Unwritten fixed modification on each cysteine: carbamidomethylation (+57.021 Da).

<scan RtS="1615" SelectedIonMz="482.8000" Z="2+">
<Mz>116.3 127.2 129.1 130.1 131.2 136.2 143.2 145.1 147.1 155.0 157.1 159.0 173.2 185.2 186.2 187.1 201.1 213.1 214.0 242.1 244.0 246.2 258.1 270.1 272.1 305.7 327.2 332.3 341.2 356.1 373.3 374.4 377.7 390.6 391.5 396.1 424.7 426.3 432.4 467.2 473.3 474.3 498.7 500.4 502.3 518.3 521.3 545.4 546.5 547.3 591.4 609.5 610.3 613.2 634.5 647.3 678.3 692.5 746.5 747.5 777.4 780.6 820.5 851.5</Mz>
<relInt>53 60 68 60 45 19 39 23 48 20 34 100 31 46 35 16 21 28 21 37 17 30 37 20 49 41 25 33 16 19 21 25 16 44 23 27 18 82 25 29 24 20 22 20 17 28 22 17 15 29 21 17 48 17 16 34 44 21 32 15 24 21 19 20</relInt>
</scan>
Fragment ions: {"y1-H2O": 129.1, "y1": 147.1, "a2": 157.1, "b2": 185.2, "y2-NH3": 201.1, "b3": 242.1, "y6²⁺": 305.7, "a4": 327.2, "y9²⁺": 426.3, "y5": 473.3, "b6-H2O": 545.4, "y6": 610.3, "b7": 634.5, "y8": 780.6, "y9": 851.5}
Ranking: {"IAGIHAALAK": "99%"}
Modifications: none
Elemental formula: C44H77N13O11
Matched intensity: 28%
Backbone bonds with an ion: 7 of 9
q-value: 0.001
Source protein: Probable GTP-binding protein EngB (engB, A0A1S1P049)
Location: 175-184
Organism: Methylorubrum extorquens
Observed mass: 963.585 Da

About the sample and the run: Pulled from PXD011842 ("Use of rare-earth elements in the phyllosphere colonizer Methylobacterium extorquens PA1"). Taxon: Methylorubrum extorquens PA1. Sample details: strain: PA1; material: bacterial cells. Proteins were cut into peptides with trypsin. Setup: Orbitrap Fusion, HCD. Low-resolution MS/MS; allow 0.5 m/z on fragment masses.